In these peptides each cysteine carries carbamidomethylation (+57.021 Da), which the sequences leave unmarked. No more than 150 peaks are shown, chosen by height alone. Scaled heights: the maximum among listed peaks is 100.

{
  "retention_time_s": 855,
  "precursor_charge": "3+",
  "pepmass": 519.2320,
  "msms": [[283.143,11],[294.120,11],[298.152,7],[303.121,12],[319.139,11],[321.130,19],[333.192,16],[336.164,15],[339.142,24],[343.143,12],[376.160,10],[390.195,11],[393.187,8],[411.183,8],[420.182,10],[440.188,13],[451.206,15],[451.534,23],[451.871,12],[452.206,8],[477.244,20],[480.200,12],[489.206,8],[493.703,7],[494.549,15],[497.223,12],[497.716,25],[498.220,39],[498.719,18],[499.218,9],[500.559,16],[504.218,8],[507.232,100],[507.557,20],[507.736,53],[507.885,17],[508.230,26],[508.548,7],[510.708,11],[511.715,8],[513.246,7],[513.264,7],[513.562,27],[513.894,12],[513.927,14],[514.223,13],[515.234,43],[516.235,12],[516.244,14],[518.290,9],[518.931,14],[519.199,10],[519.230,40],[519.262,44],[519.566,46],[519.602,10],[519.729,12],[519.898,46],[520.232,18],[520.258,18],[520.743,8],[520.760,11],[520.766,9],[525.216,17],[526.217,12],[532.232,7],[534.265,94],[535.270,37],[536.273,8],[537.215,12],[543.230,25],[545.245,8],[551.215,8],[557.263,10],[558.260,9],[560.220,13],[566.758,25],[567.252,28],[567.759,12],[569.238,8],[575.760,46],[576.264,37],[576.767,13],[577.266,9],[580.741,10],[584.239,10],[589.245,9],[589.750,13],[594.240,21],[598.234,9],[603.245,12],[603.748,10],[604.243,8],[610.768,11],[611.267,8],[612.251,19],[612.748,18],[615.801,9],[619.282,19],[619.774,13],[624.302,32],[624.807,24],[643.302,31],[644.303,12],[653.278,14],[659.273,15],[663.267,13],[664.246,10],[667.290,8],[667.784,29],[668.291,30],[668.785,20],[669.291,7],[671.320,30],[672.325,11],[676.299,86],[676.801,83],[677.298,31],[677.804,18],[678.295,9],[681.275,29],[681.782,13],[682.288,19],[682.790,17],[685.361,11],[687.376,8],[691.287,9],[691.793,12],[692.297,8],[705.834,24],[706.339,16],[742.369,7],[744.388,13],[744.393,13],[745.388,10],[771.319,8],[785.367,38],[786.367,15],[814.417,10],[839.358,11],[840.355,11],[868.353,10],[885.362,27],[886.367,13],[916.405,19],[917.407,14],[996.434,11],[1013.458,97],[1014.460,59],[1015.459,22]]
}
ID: GFNSHPMNHGGSWK
Confidence: very strong
Molecular formula: C68H94N22O19S; Monoisotopic mass: 1554.6786 Da; Bond coverage: 10 of 13; Precursor neutral mass: 1554.674 Da; Residues the ladder does not order: G1-F2, G11-S12, W13-K14
Peak labels:
333.192,y2
477.244,y4
534.265,y5
671.320,y6
336.164,y6 2+
785.367,y7
393.187,y7 2+
916.405,y8
1013.458,y9
507.232,y9 2+
575.760,y10 2+
619.282,y11 2+
676.299,y12 2+
319.139,b3
543.230,b5
771.319,b7
885.362,b8
612.251,b12 2+
996.434,y9-NH3
566.758,y10-H2O 2+
567.252,y10-NH3 2+
610.768,y11-NH3 2+
667.290,y12-H2O 2+
667.784,y12-NH3 2+
525.216,b5-H2O
560.220,b11-NH3 2+
603.245,b12-H2O 2+
515.234,a5
513.562,p-NH3 3+
519.230,p 3+
321.130,internal-NSH-H2O
339.142,internal-NSH
343.143,internal-PMN
480.200,internal-HPMN
594.240,internal-PMNHGG
507.736,y9 2+ M+1
513.894,p-NH3 3+ M+1
516.235,a5 M+1
519.566,p 3+ M+1
519.898,p 3+ M+2
520.232,p 3+ M+3
526.217,b5-H2O M+1
535.270,y5 M+1
536.273,y5 M+2
567.759,y10-NH3 2+ M+1
576.264,y10 2+ M+1
576.767,y10 2+ M+2
577.266,y10 2+ M+3
603.748,b12-H2O 2+ M+1
611.267,y11-NH3 2+ M+1
612.748,b12 2+ M+1
668.291,y12-NH3 2+ M+1
672.325,y6 M+1
676.801,y12 2+ M+1
677.298,y12 2+ M+2
677.804,y12 2+ M+3
786.367,y7 M+1
886.367,b8 M+1
917.407,y8 M+1
1014.460,y9 M+1
1015.459,y9 M+2

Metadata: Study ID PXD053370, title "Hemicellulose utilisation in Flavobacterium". The sample is from Flavobacterium sp. F52. The sample: strain: DSM2064 (UW101); material: whole cells; medium: minimal A medium with glucose. Proteolytic enzyme: trypsin. The instrument in this experiment was Orbitrap Fusion.